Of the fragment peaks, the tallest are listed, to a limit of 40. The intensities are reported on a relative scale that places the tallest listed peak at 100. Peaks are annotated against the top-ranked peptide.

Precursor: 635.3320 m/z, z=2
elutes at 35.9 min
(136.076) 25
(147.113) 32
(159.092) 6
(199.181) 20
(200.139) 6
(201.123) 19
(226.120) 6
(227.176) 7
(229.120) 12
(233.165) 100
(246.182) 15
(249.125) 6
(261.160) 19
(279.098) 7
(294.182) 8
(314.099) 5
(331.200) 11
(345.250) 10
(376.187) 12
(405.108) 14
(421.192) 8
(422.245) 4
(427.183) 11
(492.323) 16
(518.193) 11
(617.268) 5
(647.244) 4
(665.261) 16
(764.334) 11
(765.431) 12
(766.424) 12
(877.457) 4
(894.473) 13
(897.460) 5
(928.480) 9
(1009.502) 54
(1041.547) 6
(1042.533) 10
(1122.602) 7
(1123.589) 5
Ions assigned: 147.11 y1, 201.12 LD-CO internal, 229.12 LD internal, 233.17 a2, 246.18 y2, 261.16 b2, 345.25 y3, 376.19 b3, 405.11 DEC(cam) internal, 421.19 C(cam)IF internal, 492.32 y4, 518.19 LDEC(cam) internal, 647.24 b5-H2O, 665.26 b5, 765.43 y6, 877.46 y7-NH3, 894.47 y7, 1009.50 y8, 1122.60 y9
Suggested sequence: FLDEC(cam)IFVVK
Conf.: 99%
PTMs: carbamidomethylation on C5 | Formula: C60H92N12O16S | Calculated mass: 1268.6475 Da | Intensity explained: 67% | Backbone bonds with an ion: 9 of 9 | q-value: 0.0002 | Precursor neutral mass: 1268.649 Da | Residues the ladder does not order: none

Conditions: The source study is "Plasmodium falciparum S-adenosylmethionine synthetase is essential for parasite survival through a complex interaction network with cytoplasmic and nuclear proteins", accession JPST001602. Experimental condition: organism: Plasmodium falciparum; strain: NF54; extract: streptavidin pull-down of biotinylated proteins; method: nanoLC-MS/MS Orbitrap Exploris 480 DDA positive mode. Enzymatic digestion was performed using trypsin. Ions fragmented via HCD.